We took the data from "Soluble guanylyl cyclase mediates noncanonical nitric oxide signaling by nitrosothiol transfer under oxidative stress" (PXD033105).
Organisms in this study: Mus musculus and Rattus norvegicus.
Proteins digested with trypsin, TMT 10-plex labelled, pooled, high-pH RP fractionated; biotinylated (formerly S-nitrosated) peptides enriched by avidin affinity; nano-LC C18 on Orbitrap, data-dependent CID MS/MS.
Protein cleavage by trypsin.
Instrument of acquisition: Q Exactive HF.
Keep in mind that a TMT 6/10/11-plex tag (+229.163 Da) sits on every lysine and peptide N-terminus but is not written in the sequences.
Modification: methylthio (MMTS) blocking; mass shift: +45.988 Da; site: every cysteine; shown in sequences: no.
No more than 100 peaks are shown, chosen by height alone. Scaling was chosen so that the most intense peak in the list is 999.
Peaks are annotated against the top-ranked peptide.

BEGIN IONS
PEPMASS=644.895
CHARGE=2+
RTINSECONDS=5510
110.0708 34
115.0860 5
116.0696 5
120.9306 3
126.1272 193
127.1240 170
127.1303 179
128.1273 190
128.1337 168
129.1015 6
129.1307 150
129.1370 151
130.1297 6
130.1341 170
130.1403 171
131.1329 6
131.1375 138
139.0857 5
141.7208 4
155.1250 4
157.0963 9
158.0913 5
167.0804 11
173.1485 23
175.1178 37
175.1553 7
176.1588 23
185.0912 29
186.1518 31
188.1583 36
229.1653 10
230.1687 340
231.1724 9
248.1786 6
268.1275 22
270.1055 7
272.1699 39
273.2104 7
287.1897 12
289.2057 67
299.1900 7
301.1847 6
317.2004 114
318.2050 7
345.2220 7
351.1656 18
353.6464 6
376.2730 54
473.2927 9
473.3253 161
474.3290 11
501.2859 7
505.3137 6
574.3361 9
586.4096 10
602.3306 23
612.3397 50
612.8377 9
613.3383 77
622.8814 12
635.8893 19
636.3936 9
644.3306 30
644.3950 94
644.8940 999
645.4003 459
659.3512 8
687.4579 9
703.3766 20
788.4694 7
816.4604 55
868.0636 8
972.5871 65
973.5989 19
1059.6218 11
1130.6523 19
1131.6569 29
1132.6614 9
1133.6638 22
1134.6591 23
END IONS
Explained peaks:
- 126.1272: reporter ion
- 127.1240: reporter ion
- 127.1303: reporter ion
- 128.1273: reporter ion
- 128.1337: reporter ion
- 129.1307: reporter ion
- 129.1370: reporter ion
- 130.1297: reporter ion
- 130.1341: reporter ion
- 130.1403: reporter ion
- 131.1329: reporter ion
- 131.1375: reporter ion
- 230.1687: intact tag
- 231.1724: intact tag 13C
- 289.2057: a1
- 317.2004: b1
- 318.2050: b1 13C
- 376.2730: y1
- 473.2927: a3
- 473.3253: y2
- 474.3290: y2 13C
- 501.2859: b3
- 574.3361: a4
- 586.4096: y3
- 602.3306: b4
- 635.8893: precursor-H2O^2
- 636.3936: precursor-H2O^2 13C
- 644.8940: precursor^2
- 645.4003: precursor^2 13C
- 687.4579: y4
- 703.3766: b5
- 788.4694: a6
- 816.4604: b6
- 972.5871: y7
- 973.5989: y7 13C
Matches: {"SPSTTLPK": 0.99}
Mods: only the fixed ones | Share of listed intensity explained: 83% | Cleavages seen: 6 of 7 | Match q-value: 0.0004 | Taxon: Rattus norvegicus | Precursor neutral mass: 1287.775 Da | Order taken from the database: P2-S3